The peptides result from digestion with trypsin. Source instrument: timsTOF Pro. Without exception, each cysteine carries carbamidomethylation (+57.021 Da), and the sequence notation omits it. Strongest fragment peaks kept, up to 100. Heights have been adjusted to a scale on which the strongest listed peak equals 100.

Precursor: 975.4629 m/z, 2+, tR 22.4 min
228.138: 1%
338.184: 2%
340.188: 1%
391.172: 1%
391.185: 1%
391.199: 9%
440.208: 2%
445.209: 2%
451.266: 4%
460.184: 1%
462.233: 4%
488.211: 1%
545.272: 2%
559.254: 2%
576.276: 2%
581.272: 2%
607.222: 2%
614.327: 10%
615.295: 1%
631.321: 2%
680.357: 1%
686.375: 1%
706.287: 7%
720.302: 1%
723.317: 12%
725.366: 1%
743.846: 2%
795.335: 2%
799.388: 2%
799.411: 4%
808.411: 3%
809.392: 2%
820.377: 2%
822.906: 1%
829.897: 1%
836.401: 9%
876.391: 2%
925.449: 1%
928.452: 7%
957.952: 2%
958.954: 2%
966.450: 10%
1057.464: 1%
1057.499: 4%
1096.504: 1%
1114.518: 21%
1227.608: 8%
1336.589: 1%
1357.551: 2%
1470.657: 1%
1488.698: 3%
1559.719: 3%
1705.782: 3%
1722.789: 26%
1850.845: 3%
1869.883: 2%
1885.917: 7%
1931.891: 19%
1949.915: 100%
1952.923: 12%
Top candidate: VQYANM[Oxidation]LGEENAYLYR (high, 99%)
Modifications: oxidation on M6; Calculated mass: 1948.8989 Da; Precursor error: +6.3 ppm; Bonds covered: 13 of 15; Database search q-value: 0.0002; Observed mass: 1948.911 Da
Peaks accounted for:
- 228.138: b2
- 338.184: y2
- 391.199: b3
- 445.209: b4-NH3
- 451.266: y3
- 462.233: b4
- 559.254: b5-NH3
- 576.276: b5
- 614.327: y4
- 706.287: b6-NH3
- 723.317: b6
- 799.411: y6
- 808.411: a7
- 836.401: b7
- 876.391: b8-NH3
- 928.452: y7
- 966.450: parent-H2O^2+
- 1057.499: y8
- 1096.504: y9-H2O
- 1114.518: y9
- 1227.608: y10
- 1336.589: b12
- 1470.657: y12-H2O
- 1488.698: y12
- 1559.719: y13
- 1705.782: y14-NH3
- 1722.789: y14
- 1850.845: y15
- 1949.915: parent